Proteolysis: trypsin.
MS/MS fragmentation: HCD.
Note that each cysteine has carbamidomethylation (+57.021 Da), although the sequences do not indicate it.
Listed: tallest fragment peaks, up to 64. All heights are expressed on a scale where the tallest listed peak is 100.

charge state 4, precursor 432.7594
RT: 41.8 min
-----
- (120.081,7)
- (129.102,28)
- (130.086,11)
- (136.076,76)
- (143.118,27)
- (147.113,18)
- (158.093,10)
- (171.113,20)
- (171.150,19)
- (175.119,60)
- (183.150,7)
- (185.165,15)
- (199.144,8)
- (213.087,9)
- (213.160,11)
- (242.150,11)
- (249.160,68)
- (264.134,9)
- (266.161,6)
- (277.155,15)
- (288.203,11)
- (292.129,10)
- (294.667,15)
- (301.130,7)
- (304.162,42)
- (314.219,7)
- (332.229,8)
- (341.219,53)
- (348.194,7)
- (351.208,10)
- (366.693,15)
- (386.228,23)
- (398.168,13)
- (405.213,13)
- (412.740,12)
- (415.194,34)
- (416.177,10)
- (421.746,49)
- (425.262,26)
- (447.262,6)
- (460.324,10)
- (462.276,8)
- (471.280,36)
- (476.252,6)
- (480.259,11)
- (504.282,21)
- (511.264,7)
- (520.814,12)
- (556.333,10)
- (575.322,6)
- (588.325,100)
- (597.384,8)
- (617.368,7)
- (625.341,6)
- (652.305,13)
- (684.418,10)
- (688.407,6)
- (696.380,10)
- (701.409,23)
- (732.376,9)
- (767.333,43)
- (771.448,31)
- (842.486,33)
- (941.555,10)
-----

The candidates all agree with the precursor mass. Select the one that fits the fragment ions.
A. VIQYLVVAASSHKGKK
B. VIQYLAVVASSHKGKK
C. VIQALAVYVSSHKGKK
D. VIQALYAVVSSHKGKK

B. Match counts for b and y ions: 14 for A, 18 for B, 9 for C and 11 for D.

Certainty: 99%
What each peak is:
* 129.102 = y1-H2O+
* 130.086 = y1-NH3+
* 136.076 = immonium Y
* 147.113 = y1+
* 185.165 = a2+
* 213.160 = b2+
* 314.219 = y3-H2O+
* 332.229 = y3+
* 341.219 = b3+
* 348.194 = internal YLA
* 386.228 = y7++
* 405.213 = internal IQY
* 412.740 = y8-H2O++
* 421.746 = y8++
* 447.262 = internal YLAV
* 460.324 = y4+
* 462.276 = y9-H2O++
* 471.280 = y9++
* 476.252 = internal QYLA
* 504.282 = b4+
* 520.814 = y10++
* 556.333 = y11++
* 597.384 = y5+
* 617.368 = b5+
* 684.418 = y6+
* 688.407 = b6+
* 771.448 = y7+
* 842.486 = y8+
* 941.555 = y9+